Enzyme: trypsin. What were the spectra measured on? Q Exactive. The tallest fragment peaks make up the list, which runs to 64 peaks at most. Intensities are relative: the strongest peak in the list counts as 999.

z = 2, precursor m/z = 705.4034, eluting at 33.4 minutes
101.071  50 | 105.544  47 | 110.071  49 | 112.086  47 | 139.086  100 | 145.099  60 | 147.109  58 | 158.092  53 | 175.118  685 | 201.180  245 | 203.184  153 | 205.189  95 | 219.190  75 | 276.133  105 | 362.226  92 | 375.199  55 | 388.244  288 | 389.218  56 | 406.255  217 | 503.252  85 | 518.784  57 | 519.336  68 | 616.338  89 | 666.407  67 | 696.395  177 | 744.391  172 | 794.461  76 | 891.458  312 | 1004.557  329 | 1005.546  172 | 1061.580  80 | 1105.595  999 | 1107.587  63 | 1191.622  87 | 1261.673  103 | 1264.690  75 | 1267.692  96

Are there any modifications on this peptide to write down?
Yes. To report: an iTRAQ 8-plex tag on the N-terminus.

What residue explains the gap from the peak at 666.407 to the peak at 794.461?
The residue matching the gap of 128.054 is glutamine (Q), residue mass 128.059.

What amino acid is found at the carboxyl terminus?
R, arginine.

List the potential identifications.
[+304.2054]-TLFQIQAER
How sure: secure

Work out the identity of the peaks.
* 101.07 = imm(Q)
* 112.09 = imm(R-NH3)
* 158.09 = y1-NH3
* 175.12 = y1
* 276.13 = internal FQ
* 375.20 = y3
* 389.22 = internal LFQ
* 406.26 = b1
* 503.25 = y4
* 519.34 = b2
* 616.34 = y5
* 666.41 = b3
* 696.40 = p-H2O²⁺
* 744.39 = y6
* 794.46 = b4
* 891.46 = y7
* 1004.56 = y8

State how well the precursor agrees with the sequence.
Using the theoretical m/z of 705.4063, one obtains an error of -4.2 ppm.

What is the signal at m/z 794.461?
The peak at m/z 794.461 is the ion b4, which here means the first 4 residues (TLFQ), charge 1+.

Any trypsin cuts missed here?
Count: 0.